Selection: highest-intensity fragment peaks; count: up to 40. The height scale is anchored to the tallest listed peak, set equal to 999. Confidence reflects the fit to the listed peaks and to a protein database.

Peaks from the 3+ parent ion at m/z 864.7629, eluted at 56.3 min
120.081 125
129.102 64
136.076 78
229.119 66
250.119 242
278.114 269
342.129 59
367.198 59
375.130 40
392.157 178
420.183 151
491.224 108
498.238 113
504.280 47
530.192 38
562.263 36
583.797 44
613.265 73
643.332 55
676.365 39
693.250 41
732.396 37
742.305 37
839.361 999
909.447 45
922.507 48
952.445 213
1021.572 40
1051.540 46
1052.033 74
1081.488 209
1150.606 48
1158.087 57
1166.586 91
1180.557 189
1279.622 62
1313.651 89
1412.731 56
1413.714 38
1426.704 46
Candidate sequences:
1. NYNVASFIKEFVVEIPEDMGYK [almost certain]
Modified residues: none
Chemical formula: C120H178N26O36S
Theoretical neutral mass: 2591.2618 Da
Intensity explained: 89%
Peaks accounted for:
- 367.20: y3
- 498.24: y4
- 613.27: y5
- 742.31: y6
- 839.36: y7
- 420.18: y7++
- 952.45: y8
- 1081.49: y9
- 1180.56: y10
- 1279.62: y11
- 1426.70: y12
- 1158.09: y20++
- 278.11: b2
- 392.16: b3
- 491.22: b4
- 562.26: b5
- 909.45: b8
- 1166.59: b10
- 583.80: b10++
- 1313.65: b11
- 1412.73: b12
- 129.10: y1-H2O
- 375.13: b3-NH3
- 250.12: a2
- 229.12: VE internal
- 342.13: PED internal
- 504.28: KEFV internal
- 530.19: PEDMG internal
- 120.08: immonium F
- 136.08: immonium Y

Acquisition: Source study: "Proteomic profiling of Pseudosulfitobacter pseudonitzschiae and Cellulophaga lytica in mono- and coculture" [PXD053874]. Species listed for the study: Cellulophaga lytica and Pseudosulfitobacter pseudonitzschiae. Recorded for this sample: material: cells from agar colonies; medium: RMAR agar (1.2% agar). enzyme=trypsin. Instrument = Orbitrap Exploris 480; fragmentation = HCD.